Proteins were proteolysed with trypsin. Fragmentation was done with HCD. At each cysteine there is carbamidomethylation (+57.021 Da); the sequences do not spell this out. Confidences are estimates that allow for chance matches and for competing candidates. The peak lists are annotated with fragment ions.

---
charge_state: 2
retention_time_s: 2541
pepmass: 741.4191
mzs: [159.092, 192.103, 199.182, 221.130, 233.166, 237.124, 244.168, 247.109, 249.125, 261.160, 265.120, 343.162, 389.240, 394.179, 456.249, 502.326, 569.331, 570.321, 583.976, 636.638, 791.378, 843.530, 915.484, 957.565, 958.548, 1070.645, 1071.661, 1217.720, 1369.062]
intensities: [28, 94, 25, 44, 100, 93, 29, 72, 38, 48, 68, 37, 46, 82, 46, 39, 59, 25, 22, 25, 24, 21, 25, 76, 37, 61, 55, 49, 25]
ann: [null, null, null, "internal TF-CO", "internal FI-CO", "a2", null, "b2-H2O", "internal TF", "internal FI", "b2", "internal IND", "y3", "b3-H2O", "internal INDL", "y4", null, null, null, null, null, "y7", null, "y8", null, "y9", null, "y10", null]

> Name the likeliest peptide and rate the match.
YTFINDLLIIEK
Match confidence: very strong
Competing matches: nothing close

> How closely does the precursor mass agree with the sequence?
Against the calculated m/z of 741.4161, the error is +4.0 ppm.

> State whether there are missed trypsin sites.
None present.